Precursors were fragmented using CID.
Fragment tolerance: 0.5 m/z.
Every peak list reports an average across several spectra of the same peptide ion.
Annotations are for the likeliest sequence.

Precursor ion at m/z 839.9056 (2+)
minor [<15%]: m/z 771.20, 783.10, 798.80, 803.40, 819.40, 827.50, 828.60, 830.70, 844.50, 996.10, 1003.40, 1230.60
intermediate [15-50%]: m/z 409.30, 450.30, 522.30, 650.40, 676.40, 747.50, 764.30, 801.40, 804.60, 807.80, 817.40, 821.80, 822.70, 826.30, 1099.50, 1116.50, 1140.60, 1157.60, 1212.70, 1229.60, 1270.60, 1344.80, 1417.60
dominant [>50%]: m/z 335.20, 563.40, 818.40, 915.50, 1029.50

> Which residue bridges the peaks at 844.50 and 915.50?
Between the peaks lies a gap of 71.00, matching alanine (A), for which the residue mass is 71.04.

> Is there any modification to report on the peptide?
Yes, the peptide bears oxidation on M2 and carbamidomethylation on C13.

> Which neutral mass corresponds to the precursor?
M = (m/z − 1.00728) × 2 = 1677.797 Da.

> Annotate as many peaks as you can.
m/z 335.20: y2
m/z 450.30: y3
m/z 563.40: y4
m/z 676.40: y5
m/z 747.50: y6
m/z 844.50: y7
m/z 915.50: y8
m/z 1029.50: y9
m/z 1157.60: y10
m/z 1270.60: y11
m/z 1417.60: y12
m/z 783.10: y13 2+
m/z 409.30: b3
m/z 522.30: b4
m/z 650.40: b5
m/z 764.30: b6
m/z 1003.40: b9
m/z 1116.50: b10
m/z 1229.60: b11
m/z 1344.80: b12
m/z 1140.60: y10-NH3
m/z 817.40: b7-H2O
m/z 818.40: b7-NH3
m/z 1099.50: b10-NH3
m/z 1212.70: b11-NH3
m/z 830.70: precursor-H2O 2+
m/z 819.40: b7-NH3 M+1
m/z 1230.60: b11 M+1

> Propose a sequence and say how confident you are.
NM[Oxidation]FLQNAPALLDC[Carbamidomethyl]R, firm, 99%